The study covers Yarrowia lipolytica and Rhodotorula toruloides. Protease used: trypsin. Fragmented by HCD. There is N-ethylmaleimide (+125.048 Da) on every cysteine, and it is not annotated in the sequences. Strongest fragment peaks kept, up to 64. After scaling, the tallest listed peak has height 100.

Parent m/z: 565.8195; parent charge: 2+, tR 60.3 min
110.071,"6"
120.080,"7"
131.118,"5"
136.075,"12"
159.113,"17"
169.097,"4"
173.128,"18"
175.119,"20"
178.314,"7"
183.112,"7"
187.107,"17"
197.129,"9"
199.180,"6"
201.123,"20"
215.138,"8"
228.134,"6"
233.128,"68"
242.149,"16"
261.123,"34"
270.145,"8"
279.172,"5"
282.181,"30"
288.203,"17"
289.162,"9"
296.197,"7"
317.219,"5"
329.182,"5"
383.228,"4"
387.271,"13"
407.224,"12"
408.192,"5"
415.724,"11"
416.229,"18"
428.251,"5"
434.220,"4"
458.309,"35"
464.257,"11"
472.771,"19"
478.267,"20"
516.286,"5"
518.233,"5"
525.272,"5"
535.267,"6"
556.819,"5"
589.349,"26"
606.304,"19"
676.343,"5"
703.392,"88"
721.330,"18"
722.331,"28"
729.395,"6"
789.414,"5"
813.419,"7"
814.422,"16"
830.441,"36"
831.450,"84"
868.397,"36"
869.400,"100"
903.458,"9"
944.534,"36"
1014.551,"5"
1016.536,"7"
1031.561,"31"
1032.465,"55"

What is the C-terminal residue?
Residue: arginine (R).

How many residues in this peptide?
Number of residues: 10.

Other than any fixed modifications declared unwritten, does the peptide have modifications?
No, none to report.

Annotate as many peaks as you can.
y1 at 175.119 | y2 at 288.203 | y3 at 387.271 | y4 at 458.309 | y5 at 589.349 | y6 at 703.392 | y7 at 831.450 | y7++ at 416.229 | y8 at 944.534 | y8++ at 472.771 | y9 at 1031.561 | y9++ at 516.286 | b2 at 187.107 | b4 at 428.251 | y7-NH3 at 814.422 | y8-NH3++ at 464.257 | b2-H2O at 169.097 | b3-H2O at 282.181 | a2 at 159.113 | precursor-H2O++ at 556.819 | internal-SL-CO at 173.128 | internal-SL-H2O at 183.112 | internal-SL at 201.123 | internal-LQ at 242.149 | internal-SLQ at 329.182

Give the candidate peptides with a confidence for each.
* VSLQNMAVLR	confident

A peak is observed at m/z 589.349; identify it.
m/z 589.349, ion y5, the last 5 residues (MAVLR), charge 1+.

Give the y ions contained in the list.
y1, y2, y3, y4, y5, y6, y7, y8 and y9.